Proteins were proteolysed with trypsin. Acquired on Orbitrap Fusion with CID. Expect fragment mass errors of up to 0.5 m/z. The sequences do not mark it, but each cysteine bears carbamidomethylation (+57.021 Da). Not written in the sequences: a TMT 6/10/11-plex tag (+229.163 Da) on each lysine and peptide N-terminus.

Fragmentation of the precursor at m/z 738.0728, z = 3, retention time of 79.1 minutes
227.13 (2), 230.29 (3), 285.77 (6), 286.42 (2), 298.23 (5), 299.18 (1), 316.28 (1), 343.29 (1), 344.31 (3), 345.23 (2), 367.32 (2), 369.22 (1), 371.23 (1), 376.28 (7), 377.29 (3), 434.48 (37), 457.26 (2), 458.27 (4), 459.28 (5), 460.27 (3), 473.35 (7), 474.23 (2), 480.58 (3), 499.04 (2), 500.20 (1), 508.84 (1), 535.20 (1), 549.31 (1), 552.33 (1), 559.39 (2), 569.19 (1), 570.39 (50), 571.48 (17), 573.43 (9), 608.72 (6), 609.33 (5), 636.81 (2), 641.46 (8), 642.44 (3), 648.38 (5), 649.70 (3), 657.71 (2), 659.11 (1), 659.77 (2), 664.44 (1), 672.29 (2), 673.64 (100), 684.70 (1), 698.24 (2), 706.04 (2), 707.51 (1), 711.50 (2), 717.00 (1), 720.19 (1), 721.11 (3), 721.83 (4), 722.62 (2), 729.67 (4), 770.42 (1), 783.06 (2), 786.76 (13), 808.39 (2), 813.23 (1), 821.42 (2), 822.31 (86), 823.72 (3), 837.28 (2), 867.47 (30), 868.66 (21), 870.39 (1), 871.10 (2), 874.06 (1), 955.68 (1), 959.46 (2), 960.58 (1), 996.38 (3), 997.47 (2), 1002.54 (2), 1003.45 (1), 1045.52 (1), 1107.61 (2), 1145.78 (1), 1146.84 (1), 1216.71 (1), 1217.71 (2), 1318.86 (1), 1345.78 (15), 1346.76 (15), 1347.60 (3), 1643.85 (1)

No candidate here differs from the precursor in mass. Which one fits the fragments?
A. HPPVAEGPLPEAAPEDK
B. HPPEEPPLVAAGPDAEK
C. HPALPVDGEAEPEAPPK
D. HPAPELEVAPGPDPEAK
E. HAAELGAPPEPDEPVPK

C - HPALPVDGEAEPEAPPK.

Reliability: 99%
Peak identities: 285.77 [y3^2+]; 367.32 [b1]; 376.28 [y1]; 434.48 [y6^2+]; 473.35 [y2]; 474.23 [y2 isotope]; 499.04 [y7^2+]; 570.39 [y3]; 571.48 [y3 isotope]; 573.43 [b9^2+]; 608.72 [b10^2+]; 641.46 [y4]; 642.44 [y4 isotope]; 648.38 [b4]; 673.64 [b11^2+]; 721.83 [b12^2+]; 783.06 [y13^2+]; 786.76 [b13^2+]; 822.31 [b14^2+]; 867.47 [y6]; 868.66 [y6 isotope]; 959.46 [b7]; 960.58 [b7 isotope]; 1216.71 [b10]; 1345.78 [b11]; 1346.76 [b11 isotope]